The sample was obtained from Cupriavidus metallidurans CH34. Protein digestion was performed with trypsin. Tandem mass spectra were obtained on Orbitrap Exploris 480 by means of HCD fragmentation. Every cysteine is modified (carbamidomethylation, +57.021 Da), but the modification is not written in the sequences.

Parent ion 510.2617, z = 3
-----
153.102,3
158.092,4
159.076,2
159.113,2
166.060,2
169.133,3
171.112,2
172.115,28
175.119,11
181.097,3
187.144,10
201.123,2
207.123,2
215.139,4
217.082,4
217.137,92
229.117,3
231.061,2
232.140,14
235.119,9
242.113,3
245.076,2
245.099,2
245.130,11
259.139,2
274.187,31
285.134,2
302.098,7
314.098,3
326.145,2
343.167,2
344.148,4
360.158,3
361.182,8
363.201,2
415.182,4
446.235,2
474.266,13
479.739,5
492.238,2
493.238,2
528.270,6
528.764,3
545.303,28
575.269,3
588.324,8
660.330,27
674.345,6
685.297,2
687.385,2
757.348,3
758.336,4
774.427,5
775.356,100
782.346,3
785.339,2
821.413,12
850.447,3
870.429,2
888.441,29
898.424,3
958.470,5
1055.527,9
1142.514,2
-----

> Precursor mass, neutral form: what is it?
It comes to 1527.763 Da, via (m/z − 1.00728) × 3.

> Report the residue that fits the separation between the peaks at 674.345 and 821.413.
The interval measures 147.068 and matches phenylalanine (F), residue mass 147.068.

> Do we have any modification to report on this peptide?
None to report.

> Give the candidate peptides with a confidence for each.
ITGTTPHFVEGDVR (confidence 98%)

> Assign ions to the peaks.
175.119 y1 +R, 274.187 y2 +V, 446.235 y4 +GD, 674.345 y6 +VE, 821.413 y7 +F, 958.470 y8 +H, 479.739 y8^2, 1055.527 y9 +P, 528.270 y9^2, 215.139 b2 +IT, 158.092 y1-NH3, 187.144 a2
Probably mixed in: MLDDALEGR (2+, m/z 510.24): 232.140 y2, 245.130 b2, 360.158 b3, 361.182 y3, 474.266 y4, 545.303 y5, 660.330 y6, 775.356 y7, 888.441 y8